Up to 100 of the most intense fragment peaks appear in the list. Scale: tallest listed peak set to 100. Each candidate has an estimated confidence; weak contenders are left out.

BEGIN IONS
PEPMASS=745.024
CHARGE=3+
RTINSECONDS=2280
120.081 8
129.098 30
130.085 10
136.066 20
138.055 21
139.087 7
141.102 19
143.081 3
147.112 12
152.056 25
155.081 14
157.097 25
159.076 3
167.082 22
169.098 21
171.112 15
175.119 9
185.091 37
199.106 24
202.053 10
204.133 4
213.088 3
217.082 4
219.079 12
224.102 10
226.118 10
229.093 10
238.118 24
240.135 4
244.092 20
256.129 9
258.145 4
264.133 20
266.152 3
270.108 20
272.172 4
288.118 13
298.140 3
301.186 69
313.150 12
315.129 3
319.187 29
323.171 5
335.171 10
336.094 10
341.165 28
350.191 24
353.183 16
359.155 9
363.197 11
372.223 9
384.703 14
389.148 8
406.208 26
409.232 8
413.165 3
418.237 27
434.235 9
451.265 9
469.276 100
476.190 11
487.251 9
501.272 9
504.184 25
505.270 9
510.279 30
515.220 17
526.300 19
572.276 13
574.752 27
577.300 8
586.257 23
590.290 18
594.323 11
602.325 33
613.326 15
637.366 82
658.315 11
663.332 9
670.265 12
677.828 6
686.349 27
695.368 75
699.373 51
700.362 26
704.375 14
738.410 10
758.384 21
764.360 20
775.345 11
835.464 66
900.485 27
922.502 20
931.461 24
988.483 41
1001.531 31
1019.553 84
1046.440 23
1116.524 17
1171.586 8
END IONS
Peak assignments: 147.112 is y(1) +K, 372.223 is y(3) +PQ, 469.276 is y(4) +P, 637.366 is y(6) +PA, 319.187 is y(6)²⁺, 738.410 is y(7) +T, 835.464 is y(8) +P, 418.237 is y(8)²⁺, 922.502 is y(9) +S, 1019.553 is y(10) +P, 510.279 is y(10)²⁺, 594.323 is y(12)²⁺ +PA, 677.828 is y(13)²⁺ +S[Phospho], 217.082 is b(2) +ES, 288.118 is b(3) +A, 359.155 is b(4) +A, 130.085 is y(1)-NH3, 258.145 is y(2)-NH3, 451.265 is y(4)-H2O, 409.232 is y(8)-H2O²⁺, 1001.531 is y(10)-H2O, 501.272 is y(10)-H2O²⁺, 270.108 is b(3)-H2O, 764.360 is b(9)-H2O, 1116.524 is b(13)-H3PO4, 238.118 is internal-PAS-H2O, 240.135 is internal-AAP, 256.129 is internal-PAS, 266.152 is internal-PAP, 323.171 is internal-PPQ, 336.094 is internal-APS[Phospho], 353.183 is internal-PASP
Likeliest peptide: ESAAPASPAPS[Phospho]PAPSPTPAPPQK
Match probability: 60%
Alternatives: ESAAPAS[Phospho]PAPSPAPSPTPAPPQK (confidence 40%)
These differ only in where the modification sits.

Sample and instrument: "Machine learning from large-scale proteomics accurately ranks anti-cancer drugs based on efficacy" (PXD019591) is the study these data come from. The sample was taken from Homo sapiens. The proteins underwent trypsin digestion. Run on Q Exactive Plus.